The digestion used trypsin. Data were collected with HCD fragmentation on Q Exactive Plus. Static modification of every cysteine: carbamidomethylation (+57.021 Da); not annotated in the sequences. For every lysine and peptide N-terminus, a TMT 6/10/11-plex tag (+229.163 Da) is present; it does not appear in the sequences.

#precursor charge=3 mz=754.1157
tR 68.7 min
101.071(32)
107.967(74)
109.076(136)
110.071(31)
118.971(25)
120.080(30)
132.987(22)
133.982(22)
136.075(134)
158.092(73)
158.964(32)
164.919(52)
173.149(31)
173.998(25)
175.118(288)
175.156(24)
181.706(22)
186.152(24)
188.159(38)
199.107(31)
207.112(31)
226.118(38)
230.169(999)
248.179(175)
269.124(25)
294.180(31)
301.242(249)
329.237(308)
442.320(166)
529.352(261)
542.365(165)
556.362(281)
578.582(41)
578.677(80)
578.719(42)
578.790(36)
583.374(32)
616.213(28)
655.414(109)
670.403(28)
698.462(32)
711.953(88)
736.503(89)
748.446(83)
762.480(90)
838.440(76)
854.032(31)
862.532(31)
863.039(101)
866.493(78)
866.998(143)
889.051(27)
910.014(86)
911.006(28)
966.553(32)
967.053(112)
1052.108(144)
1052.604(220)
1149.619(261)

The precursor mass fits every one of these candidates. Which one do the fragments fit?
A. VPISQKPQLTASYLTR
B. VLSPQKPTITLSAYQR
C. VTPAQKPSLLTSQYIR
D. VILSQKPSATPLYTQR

VLSPQKPTITLSAYQR, listed as B. b and y ions matched in the spectrum: 5 for A, 14 for B, 3 for C and 5 for D.

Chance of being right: 99%
Peaks accounted for: y1 175.118, y7 838.440, y10 1149.619, y13 2+ 866.493, y14 2+ 910.014, y15 2+ 966.553, b1 329.237, b2 442.320, b3 529.352, b6 2+ 556.362, b8 2+ 655.414, b9 2+ 711.953, b10 2+ 762.480, b12 2+ 862.532, y1-NH3 158.092, b13-H2O 2+ 889.051, a1 301.242, p-NH3 3+ 748.446, internal-PT 199.107, internal-PQ 226.118, internal-PQK 583.374, internal-SPQK 670.403, immonium Q 101.071, immonium Y 136.075, cleaved tag 230.169, y13 2+ 13C 866.998